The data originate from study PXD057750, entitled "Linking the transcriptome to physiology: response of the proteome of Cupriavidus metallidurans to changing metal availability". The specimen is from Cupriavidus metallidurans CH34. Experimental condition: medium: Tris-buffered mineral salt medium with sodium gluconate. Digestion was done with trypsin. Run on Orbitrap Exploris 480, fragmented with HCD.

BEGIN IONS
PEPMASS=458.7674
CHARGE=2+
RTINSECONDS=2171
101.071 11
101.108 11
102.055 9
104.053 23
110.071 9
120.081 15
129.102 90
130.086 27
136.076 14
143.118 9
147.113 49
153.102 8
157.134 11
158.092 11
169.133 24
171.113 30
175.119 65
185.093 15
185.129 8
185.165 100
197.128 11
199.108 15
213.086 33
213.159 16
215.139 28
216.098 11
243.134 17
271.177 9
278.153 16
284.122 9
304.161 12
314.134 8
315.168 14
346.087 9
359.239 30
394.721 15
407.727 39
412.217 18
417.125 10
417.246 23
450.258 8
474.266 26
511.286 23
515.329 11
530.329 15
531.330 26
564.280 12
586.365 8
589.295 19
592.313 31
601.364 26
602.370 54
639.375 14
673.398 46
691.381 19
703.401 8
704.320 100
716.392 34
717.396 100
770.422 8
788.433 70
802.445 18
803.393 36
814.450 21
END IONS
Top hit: KPVSQVMK 0.99
Molecular formula: C40H73N11O11S | Calculated mass: 915.5212 Da | Matched intensity: 23% | From protein: sn-glycerol-3-phosphate-binding periplasmic protein UgpB (ugpB, Q1LLP2) | Protein's organism: Cupriavidus metallidurans | Measured neutral mass: 915.520 Da | Specificity: one end was not made by the enzyme | Order taken from the database: S4-V6
Assignments: 147.113 is y1 | 278.153 is y2 | 592.313 is y5 | 691.381 is y6 | 788.433 is y7 | 394.721 is y7²⁺ | 770.422 is b7 | 129.102 is y1-H2O | 130.086 is y1-NH3 | 101.108 is a1 | 450.258 is p-NH3²⁺ | 101.071 is Q immonium | 104.053 is M immonium